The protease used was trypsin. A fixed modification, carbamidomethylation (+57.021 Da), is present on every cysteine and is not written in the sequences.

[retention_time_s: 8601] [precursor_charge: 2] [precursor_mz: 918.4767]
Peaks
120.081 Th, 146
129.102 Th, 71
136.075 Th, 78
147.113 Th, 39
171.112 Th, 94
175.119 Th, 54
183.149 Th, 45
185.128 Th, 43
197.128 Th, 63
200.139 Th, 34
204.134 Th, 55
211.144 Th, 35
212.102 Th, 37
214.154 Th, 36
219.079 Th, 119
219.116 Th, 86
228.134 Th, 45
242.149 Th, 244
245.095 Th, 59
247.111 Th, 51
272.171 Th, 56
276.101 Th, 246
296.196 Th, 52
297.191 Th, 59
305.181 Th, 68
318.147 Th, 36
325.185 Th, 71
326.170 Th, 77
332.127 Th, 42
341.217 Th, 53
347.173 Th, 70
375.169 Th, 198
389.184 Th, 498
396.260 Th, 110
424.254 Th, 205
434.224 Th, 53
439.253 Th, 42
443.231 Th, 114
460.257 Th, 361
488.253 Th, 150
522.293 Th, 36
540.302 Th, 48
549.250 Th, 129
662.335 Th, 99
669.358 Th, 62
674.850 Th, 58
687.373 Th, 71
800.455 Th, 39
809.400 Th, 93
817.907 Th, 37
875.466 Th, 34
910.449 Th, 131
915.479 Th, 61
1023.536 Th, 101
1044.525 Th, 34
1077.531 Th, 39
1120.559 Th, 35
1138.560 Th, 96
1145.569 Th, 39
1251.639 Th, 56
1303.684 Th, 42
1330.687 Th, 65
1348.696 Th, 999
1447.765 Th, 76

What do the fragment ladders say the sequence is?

The precursor m/z of 918.4767 at charge 2+ translates to a neutral mass of 1834.939 Da.

y series | from C-terminus | start H2O + H+ (19.018):
y1 147.113: +128.095 = K
y2 204.134: +57.021 = G
y3 305.181: +101.047 = T
y4 434.224: +129.043 = E
y5 549.250: +115.026 = D
y6 662.335: +113.085 = L/I
y7 809.400: +147.065 = F
y8 910.449: +101.049 = T
y9 1023.536: +113.087 = L/I
y10 1138.560: +115.024 = D
y11 1251.639: +113.079 = L/I
y12 1348.696: +97.057 = P
y13 1447.765: +99.069 = V
What remains between the final y ion and the whole peptide (MH+)? 388.18 = a gap that this step does not resolve

The b series is read from the N-terminus and starts from a proton (1.007):
b2 171.112: +170.105 = perhaps A + V, or G + L/I (order unknown)
b3 242.149: +71.037 = A
b4 389.184: +147.035 = M(+15.99)
b5 488.253: +99.069 = V

Result: [170.105 Da]AM[+15.9949]VPLDLTFLDETGK, incomplete where a mass is shown. Any L could be I.

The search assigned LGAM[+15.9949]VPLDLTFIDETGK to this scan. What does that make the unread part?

LG weighs 170.106, for the gap of 170.105.
Calculated mass 1834.939 Da; observed 1834.939 Da.

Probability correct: 99%
Annotation:
120.081,immonium F
129.102,y1-H2O
147.113,y1
171.112,b2
183.149,internal PL-CO
197.128,internal VP
204.134,y2
211.144,internal PL
214.154,a3
219.079,internal AM[+15.9949]
219.116,internal M[+15.9949]V-CO
242.149,b3
247.111,internal M[+15.9949]V
276.101,internal GAM[+15.9949]
305.181,y3
318.147,internal AM[+15.9949]V
325.185,b4-CH4SO
326.170,internal PLD
375.169,internal GAM[+15.9949]V
389.184,b4
424.254,b5-CH4SO
434.224,y4
439.253,internal PLDL
460.257,a5
488.253,b5
540.302,internal PLDLT
549.250,y5
662.335,y6
674.850,y12²⁺
687.373,internal PLDLTF
809.400,y7
910.449,y8
1023.536,y9
1120.559,y10-H2O
1138.560,y10
1251.639,y11
1330.687,y12-H2O
1348.696,y12
1447.765,y13